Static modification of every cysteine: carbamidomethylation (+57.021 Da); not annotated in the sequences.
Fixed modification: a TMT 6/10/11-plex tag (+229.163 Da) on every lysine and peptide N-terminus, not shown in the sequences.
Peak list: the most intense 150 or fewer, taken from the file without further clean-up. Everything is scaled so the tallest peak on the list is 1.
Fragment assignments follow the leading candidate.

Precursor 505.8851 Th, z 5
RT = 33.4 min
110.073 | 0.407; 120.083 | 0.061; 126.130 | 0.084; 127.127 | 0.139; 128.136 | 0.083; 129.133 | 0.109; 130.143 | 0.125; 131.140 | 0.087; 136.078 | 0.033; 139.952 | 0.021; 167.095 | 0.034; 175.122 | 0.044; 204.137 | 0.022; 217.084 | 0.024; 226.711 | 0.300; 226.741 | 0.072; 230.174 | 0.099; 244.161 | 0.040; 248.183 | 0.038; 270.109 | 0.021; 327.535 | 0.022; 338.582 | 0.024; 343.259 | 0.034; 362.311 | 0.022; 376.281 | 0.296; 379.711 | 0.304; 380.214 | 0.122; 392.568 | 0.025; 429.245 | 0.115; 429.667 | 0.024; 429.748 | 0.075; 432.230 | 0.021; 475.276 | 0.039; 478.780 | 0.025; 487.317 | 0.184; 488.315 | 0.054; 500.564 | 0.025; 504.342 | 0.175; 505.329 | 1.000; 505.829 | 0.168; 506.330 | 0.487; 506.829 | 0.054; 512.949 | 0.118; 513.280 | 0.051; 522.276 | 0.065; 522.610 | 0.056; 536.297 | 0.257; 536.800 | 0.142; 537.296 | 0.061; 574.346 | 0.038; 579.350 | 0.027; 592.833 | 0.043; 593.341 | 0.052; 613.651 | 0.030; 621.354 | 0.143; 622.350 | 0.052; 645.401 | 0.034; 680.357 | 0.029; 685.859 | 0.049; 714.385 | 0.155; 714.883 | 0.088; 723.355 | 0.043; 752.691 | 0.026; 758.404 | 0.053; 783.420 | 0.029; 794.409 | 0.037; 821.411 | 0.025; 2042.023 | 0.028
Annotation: H immonium 110.07, b4++ 379.71, y1+ 376.28, b7++ 536.30, y2-NH3+ 487.32, b11++ 714.39, b3+ 621.35, b7++ iso1 536.80, tag reporter 127.13, tag reporter 130.14, b4++ iso1 380.21, b5++ 429.25, tag reporter 129.13, whole tag 230.17, b11++ iso1 714.88, tag reporter 131.14, tag reporter 126.13, tag reporter 128.14, b5++ iso1 429.75, b12+++ 522.28, b7++ iso2 537.30, b12+++ iso1 522.61, y2-NH3+ iso1 488.32, b4+ 758.40, b8++ iso1 593.34, b3+ iso1 622.35, b10++ 685.86, b8++ 592.83, y2-NH3++ 244.16, Y immonium 136.08, b6++ 478.78
Peptide: DYIHVVDLADGHICALQK (prob. 99%)
Elemental formula: C107[13C]8H183N27[15N]2O32S | Calculated monoisotopic mass: 2524.3514 Da | Precursor mass error: +14.9 ppm | Share of listed intensity explained: 52% | Backbone bonds with an ion: 10 of 17 | Observed mass: 2524.389 Da

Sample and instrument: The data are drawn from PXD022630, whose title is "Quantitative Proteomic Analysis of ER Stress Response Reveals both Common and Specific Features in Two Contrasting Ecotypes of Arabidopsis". Taxonomy: Arabidopsis thaliana. The sample: material: whole seedlings. The protease here was trypsin. Instrument: Q Exactive (fragmentation by HCD).